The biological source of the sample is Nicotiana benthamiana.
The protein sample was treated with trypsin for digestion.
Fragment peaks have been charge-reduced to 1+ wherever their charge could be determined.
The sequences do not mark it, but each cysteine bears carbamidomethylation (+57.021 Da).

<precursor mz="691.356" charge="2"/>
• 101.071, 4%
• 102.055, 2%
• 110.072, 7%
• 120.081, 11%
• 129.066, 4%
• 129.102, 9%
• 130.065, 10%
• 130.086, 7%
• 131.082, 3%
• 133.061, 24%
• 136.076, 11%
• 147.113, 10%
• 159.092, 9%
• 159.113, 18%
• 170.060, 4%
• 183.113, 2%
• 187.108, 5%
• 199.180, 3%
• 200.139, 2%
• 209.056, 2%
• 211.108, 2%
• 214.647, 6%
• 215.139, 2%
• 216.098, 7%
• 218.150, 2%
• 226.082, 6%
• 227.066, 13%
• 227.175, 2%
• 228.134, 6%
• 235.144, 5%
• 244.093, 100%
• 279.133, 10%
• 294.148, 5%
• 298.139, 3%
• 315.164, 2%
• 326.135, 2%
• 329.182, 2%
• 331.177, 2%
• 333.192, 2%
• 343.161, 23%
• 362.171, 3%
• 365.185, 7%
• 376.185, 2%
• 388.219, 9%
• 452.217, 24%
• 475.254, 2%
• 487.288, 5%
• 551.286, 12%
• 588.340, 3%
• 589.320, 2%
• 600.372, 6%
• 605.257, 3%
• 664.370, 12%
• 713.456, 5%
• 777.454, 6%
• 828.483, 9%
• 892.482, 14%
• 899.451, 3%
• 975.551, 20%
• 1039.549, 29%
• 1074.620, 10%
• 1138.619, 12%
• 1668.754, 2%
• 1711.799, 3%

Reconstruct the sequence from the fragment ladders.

The neutral mass of the precursor (m/z 691.356, 2+) is 1380.697 Da.

From a start of water plus a proton (19.018), the y ions read from the C-terminal end:
y1 147.113: +128.095 = K
y2 294.148: +147.035 = M(+15.99)
y3 365.185: +71.037 = A
y4 452.217: +87.032 = S
y5 551.286: +99.069 = V
y6 664.370: +113.084 = L/I
y7 777.454: +113.084 = L/I
y8 892.482: +115.028 = D
y9 1039.549: +147.067 = F
y10 1138.619: +99.070 = V
The gap from the last y ion to the whole peptide (MH+) is 243.09, which corresponds to maybe D + Q, or E + N, or G + W; order not shown

b series read N-terminus first; origin at a proton (1.007):
b2 244.093: +243.086 = maybe D + Q, or E + N, or G + W; order not shown
b3 343.161: +99.068 = V
b5 605.257: +262.096 = maybe D + F, or M + M; order not shown

Result: <gap 243.086>VFDLLVSAM[Oxidation]K, incomplete where a mass is shown. I and L are not distinguished.

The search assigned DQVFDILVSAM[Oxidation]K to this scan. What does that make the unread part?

243.086 Da is DQ, whose residues add up to 243.086.
Calculated mass 1380.696 Da; observed 1380.697 Da.

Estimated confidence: very high
Peak assignments: 101.071 [imm Q], 120.081 [imm F], 129.102 [y1-H2O+], 130.086 [y1-NH3+], 147.113 [y1+], 159.113 [VS-CO internal], 187.108 [VS internal], 199.180 [IL-CO internal], 200.139 [QV-CO internal], 216.098 [a2+], 226.082 [b2-H2O+], 227.066 [b2-NH3+], 227.175 [IL internal], 228.134 [QV internal], 244.093 [b2+], 294.148 [y2+], 315.164 [a3+], 326.135 [b3-NH3+], 343.161 [b3+], 362.171 [VFD internal], 365.185 [y3+], 376.185 [FDI internal], 388.219 [y4-CH4SO+], 452.217 [y4+], 475.254 [VFDI internal], 487.288 [y5-CH4SO+], 551.286 [y5+], 600.372 [y6-CH4SO+], 605.257 [b5+], 664.370 [y6+], 713.456 [y7-CH4SO+], 777.454 [y7+], 828.483 [y8-CH4SO+], 892.482 [y8+], 975.551 [y9-CH4SO+], 1039.549 [y9+], 1074.620 [y10-CH4SO+], 1138.619 [y10+]